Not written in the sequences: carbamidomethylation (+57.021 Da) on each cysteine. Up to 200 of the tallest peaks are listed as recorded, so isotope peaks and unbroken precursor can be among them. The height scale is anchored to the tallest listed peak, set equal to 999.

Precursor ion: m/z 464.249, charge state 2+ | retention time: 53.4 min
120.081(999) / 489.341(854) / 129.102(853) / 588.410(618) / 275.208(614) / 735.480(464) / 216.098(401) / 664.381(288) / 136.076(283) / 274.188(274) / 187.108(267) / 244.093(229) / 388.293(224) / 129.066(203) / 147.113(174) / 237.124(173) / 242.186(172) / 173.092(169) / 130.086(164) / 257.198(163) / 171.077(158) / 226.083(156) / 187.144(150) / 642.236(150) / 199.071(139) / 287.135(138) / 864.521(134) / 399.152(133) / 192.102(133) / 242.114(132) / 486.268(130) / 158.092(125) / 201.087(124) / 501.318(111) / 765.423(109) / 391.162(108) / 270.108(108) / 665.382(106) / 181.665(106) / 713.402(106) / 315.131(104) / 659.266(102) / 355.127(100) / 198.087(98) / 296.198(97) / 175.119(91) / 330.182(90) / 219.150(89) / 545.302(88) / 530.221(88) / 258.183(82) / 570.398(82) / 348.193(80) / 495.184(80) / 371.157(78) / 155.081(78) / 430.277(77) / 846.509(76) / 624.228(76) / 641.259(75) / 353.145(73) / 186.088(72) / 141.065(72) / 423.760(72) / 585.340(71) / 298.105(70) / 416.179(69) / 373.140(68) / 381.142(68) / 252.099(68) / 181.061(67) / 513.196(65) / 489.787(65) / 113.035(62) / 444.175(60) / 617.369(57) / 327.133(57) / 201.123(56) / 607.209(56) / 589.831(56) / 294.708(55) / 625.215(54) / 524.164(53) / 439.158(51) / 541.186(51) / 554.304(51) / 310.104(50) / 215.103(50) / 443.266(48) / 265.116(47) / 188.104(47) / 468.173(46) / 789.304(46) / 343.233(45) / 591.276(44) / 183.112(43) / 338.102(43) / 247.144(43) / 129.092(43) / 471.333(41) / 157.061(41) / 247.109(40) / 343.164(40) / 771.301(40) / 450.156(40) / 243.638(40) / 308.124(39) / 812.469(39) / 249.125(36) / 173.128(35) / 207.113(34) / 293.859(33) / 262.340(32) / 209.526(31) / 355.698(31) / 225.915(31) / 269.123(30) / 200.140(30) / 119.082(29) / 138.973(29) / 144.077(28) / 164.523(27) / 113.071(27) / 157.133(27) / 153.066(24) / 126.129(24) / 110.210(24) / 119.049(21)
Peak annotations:
m/z 175.119: y_1 +R
m/z 274.188: y_2 +V
m/z 486.268: y_4 +PD
m/z 243.638: y_4++
m/z 585.340: y_5 +V
m/z 713.402: y_6 +Q
m/z 812.469: y_7 +V
m/z 215.103: b_2 +DV
m/z 343.164: b_3 +Q
m/z 158.092: y_1-NH3
m/z 348.193: y_6-H2O++
m/z 187.108: a_2
Suggested sequence: DVQVPDVR 90%
Modifications: none; Formula: C39H66N12O14; Calculated monoisotopic mass: 926.4821 Da; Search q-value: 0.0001; From protein: Serine/threonine-protein kinase PknB (pknB, P9WI81); Position in protein: 359-366; Taxon: Mycobacterium tuberculosis; Order not shown by the fragments: P5-D6

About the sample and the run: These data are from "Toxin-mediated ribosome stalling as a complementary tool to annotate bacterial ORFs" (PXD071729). The origin of the sample is Mycobacterium tuberculosis H37Rv. The protein sample was treated with trypsin for digestion. Run on Orbitrap Eclipse.